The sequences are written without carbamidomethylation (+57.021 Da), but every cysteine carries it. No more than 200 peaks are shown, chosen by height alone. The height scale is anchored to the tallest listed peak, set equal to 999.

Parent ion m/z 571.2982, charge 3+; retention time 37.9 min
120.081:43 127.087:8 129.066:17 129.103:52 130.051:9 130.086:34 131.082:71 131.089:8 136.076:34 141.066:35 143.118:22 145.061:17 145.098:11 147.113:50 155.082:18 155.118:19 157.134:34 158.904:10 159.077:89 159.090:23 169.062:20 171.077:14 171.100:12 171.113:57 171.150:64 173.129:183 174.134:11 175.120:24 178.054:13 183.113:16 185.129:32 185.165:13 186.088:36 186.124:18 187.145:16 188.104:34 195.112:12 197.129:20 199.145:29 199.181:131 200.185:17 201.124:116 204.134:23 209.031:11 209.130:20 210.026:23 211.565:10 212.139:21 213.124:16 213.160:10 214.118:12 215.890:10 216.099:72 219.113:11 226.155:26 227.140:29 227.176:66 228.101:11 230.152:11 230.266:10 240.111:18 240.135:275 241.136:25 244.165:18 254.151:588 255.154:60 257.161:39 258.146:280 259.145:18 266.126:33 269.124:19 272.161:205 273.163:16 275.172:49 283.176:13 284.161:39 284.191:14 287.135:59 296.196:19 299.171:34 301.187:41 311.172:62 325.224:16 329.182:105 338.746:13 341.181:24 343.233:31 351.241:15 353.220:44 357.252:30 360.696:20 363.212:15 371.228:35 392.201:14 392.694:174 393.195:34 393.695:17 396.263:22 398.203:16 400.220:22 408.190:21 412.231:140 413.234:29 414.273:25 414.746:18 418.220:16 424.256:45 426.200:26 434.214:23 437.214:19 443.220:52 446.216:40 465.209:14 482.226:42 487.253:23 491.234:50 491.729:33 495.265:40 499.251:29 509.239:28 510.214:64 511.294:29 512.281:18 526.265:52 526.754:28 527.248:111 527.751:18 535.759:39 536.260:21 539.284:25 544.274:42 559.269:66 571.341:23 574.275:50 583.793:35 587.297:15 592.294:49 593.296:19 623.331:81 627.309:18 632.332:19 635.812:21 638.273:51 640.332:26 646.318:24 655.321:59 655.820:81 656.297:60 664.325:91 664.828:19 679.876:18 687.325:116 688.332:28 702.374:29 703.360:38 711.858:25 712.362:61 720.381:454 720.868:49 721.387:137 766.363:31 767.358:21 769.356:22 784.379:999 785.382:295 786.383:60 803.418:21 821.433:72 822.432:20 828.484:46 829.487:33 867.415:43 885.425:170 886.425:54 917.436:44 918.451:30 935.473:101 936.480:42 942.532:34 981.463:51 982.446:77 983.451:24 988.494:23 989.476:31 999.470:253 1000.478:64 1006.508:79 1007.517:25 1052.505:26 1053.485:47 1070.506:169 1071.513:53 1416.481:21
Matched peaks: 127.087 (internal-PG-CO), 129.066 (internal-GA), 129.103 (y1-H2O), 130.086 (y1-NH3), 131.082 (a2), 131.089 (y1-NH3 iso1), 141.066 (b2-H2O), 143.118 (internal-LG-CO), 145.061 (internal-GS), 147.113 (y1), 155.082 (internal-PG), 157.134 (internal-LA-CO), 159.077 (b2), 171.113 (internal-LG), 173.129 (internal-SI-CO), 174.134 (internal-SI-CO iso1), 183.113 (internal-SI-H2O), 185.129 (internal-LA), 186.088 (internal-AN), 188.104 (internal-NT-CO), 199.181 (internal-IL-CO), 200.185 (internal-IL-CO iso1), 201.124 (internal-SI), 216.099 (internal-NT), 227.176 (internal-IL), 244.165 (a3), 254.151 (b3-H2O), 255.154 (b3-H2O iso1), 257.161 (y2-H2O), 258.146 (y2-NH3), 266.126 (internal-HQ), 269.124 (internal-ANT-H2O), 272.161 (b3), 273.163 (b3 iso1), 275.172 (y2), 287.135 (internal-ANT), 299.171 (internal-LAN), 329.182 (internal-GSLA), 360.696 (y7-CH4SO++), 371.228 (internal-SILG), 392.694 (y7++), 393.195 (y7++ iso1), 393.695 (y7++ iso2), 400.220 (internal-LANT), 412.231 (y3), 413.234 (y3 iso1), 424.256 (b5-H2O), 434.214 (y8-H2O++), 443.220 (y8++), 491.234 (y9-H2O++), 491.729 (y9-NH3++), 495.265 (y4-CH4SO), 510.214 (internal-PGAM[Oxidation]H), 511.294 (b6-H2O), 526.754 (y10-H2O++), 527.248 (y10-NH3++), 527.751 (y10-NH3++ iso1), 535.759 (y10++), 536.260 (y10++ iso1), 559.269 (y4), 592.294 (y11++), 623.331 (y6-CH4SO), 632.332 (y13-CH4SO++), 635.812 (y12++), 638.273 (internal-PGAM[Oxidation]HQ), 655.321 (y13-H2O++), 655.820 (y13-H2O++ iso1), 664.325 (y13++), 664.828 (y13++ iso1), 687.325 (y6), 688.332 (y6 iso1), 711.858 (y14-H2O++), 720.381 (y7-CH4SO), 720.868 (y14++), 721.387 (y7-CH4SO iso1), 784.379 (y7), 785.382 (y7 iso1), 786.383 (y7 iso2), 821.433 (y8-CH4SO), 822.432 (y8-CH4SO iso1), 867.415 (y8-H2O), 885.425 (y8), 886.425 (y8 iso1), 935.473 (y9-CH4SO), 936.480 (y9-CH4SO iso1), 981.463 (y9-H2O), 982.446 (y9-NH3), 983.451 (y9-NH3 iso1), 999.470 (y9), 1000.478 (y9 iso1), 1006.508 (y10-CH4SO), 1007.517 (y10-CH4SO iso1), 1052.505 (y10-H2O), 1053.485 (y10-NH3), 1070.506 (y10), 1071.513 (y10 iso1)
Potential peptides:
- ASILGSLANTPGAM[Oxidation]HQK (confidence 99%)
Modified residues: oxidation on M14
Elemental formula: C72H122N22O24S
Calculated mass: 1710.8723 Da
Mass error: +0.3 ppm
Intensity explained: 75%
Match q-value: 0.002
Source protein: Calcineurin-like phosphoesterase domain-containing protein (FUG_LOCUS477413, A0A4E9EHX9)
Observed mass: 1710.873 Da
Order not fixed by the main ion series: A1-S2, G12-A13

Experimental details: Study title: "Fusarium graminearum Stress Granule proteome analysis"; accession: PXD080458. Species: Fusarium graminearum. Conditions of this sample: extract: stress granule-enriched fraction. Proteins were subjected to digestion with trypsin. Spectra from Q Exactive.